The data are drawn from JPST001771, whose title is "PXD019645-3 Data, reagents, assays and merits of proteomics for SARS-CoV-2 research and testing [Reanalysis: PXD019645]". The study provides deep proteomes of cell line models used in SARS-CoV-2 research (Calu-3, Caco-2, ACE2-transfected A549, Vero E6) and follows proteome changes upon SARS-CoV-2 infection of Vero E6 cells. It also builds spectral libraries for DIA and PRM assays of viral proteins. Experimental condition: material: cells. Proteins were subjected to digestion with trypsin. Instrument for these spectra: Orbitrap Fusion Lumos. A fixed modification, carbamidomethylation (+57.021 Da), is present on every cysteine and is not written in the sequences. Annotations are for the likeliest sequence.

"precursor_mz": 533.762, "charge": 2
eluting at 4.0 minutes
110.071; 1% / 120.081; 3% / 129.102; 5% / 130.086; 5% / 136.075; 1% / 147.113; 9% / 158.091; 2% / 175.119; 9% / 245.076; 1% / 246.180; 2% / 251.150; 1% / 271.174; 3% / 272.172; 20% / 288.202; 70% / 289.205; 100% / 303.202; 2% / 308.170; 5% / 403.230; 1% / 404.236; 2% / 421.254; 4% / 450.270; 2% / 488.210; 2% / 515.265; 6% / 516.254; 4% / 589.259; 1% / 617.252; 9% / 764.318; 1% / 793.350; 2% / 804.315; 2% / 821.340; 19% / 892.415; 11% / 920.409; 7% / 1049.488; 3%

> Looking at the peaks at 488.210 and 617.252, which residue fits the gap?
For a gap of 129.042, the match is glutamate (E), with residue mass 129.043.

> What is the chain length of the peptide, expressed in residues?
9 residues long.

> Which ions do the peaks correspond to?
{"147.113": "y1 +K", "246.180": "y2 +V", "303.202": "y3 +G", "450.270": "y4 +F", "488.210": "b4", "617.252": "b5 +E", "764.318": "b6 +F", "821.340": "b7 +G", "920.409": "b8 +V", "129.102": "y1-H2O", "130.086": "y1-NH3", "804.315": "b7-NH3", "589.259": "a5", "793.350": "a7", "892.415": "a8", "120.081": "imm. F"}

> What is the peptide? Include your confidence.
RDSEEFGVK 99%

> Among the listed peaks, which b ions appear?
b4, b5, b6, b7 and b8.

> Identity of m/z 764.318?
The m/z 764.318 peak is b6, meaning the first 6 residues (RDSEEF), charge 1+.

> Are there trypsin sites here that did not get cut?
Yes; the enzyme missed 1, after R1.